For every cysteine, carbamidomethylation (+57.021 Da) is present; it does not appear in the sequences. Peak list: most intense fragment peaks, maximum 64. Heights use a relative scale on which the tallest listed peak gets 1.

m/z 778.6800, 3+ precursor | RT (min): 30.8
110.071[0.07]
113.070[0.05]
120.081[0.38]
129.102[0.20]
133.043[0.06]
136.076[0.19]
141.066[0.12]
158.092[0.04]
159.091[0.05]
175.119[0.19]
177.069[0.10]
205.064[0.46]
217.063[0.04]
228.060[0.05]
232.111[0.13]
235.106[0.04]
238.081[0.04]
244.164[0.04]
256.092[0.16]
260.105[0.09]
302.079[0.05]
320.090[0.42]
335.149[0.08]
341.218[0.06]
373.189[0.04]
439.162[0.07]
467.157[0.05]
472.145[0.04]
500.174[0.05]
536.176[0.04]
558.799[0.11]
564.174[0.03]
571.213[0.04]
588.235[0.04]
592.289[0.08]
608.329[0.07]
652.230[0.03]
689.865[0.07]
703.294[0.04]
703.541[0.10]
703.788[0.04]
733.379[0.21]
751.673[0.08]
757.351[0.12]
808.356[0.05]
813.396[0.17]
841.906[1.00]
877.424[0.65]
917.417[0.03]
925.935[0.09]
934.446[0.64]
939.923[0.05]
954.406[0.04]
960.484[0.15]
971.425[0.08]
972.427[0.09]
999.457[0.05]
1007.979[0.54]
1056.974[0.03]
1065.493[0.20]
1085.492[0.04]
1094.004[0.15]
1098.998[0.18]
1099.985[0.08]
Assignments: 841.906 [y14^2], 877.424 [y15^2], 934.446 [y16^2], 1007.979 [y17^2], 205.064 [b2], 320.090 [b3], 120.081 [immonium F], 733.379 [y12^2], 1065.493 [y18^2], 175.119 [y1], 136.076 [immonium Y], 813.396 [y13^2], 256.092 [b3-CH4SO], 1094.004 [y19^2], 960.484 [y8], 141.066 [b2-CH4SO], 757.351 [parent-CH4SO^3], 558.799 [y9^2], 177.069 [a2], 925.935 [y16-NH3^2], 608.329 [y10^2], 689.865 [y11^2], 439.162 [a4], 133.043 [immonium C(cam)], 302.079 [b3-H2O], 159.091 [immonium W], 999.457 [y17-NH3^2], 467.157 [b4], 1085.492 [y19-NH3^2], 158.092 [y1-NH3], 1056.974 [y18-NH3^2], 564.174 [b5-NH3]
Peptide: M(+15.99)GDFNAGCSYVRPSQWSSIR
Est. probability: 0.90
PTMs: oxidation on M1
Calculated monoisotopic mass: 2333.0317 Da
Cleavages seen: 13 of 19
Protein: Deoxyribonuclease-1 (DNASE1, P24855)
Location: 188-207
Observed mass: 2333.018 Da
Order not fixed by the main ion series: P13-I19

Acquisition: Sample source (organism): Homo sapiens. Recorded for this sample: material: urine; clinical group: healthy; extract: protein fraction (ultrafiltration retentate, digested); fraction: fraction 7-9; method: LC-MS/MS, Q Exactive. Fragmentation mode: HCD.